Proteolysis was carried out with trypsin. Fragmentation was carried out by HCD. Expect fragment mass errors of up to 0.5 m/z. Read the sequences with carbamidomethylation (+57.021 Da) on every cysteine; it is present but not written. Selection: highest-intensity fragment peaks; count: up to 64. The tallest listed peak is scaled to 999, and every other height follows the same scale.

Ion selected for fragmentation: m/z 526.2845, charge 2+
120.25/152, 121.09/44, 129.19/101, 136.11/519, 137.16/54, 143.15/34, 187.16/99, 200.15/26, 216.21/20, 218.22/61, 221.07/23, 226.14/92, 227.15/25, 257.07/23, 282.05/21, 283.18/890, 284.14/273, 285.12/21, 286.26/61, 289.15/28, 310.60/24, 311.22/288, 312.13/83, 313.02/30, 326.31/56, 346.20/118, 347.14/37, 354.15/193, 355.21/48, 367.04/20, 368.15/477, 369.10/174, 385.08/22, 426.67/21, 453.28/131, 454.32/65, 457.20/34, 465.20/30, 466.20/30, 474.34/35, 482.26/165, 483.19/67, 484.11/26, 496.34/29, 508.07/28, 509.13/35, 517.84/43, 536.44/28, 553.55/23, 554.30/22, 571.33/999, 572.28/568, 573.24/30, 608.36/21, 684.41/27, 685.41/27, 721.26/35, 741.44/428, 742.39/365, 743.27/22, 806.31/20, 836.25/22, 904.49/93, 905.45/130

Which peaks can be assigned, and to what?
218.22 → y2 +KA
289.15 → y3 +A
346.20 → y4 +G
474.34 → y5 +Q
571.33 → y6 +P
286.26 → y6^2
684.41 → y7 +I
741.44 → y8 +G
904.49 → y9 +Y
311.22 → b2 +FY
368.15 → b3 +G
200.15 → y2-H2O
457.20 → y5-NH3
554.30 → y6-NH3
283.18 → a2
453.28 → a4
136.11 → Y immonium

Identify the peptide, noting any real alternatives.
FYGIPQGAKA (very strong)

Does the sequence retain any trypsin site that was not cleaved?
Missed sites: 1, after K9.

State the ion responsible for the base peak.
The annotation at m/z 571.33 is y6, which stands for the last 6 residues (PQGAKA), charge 1+.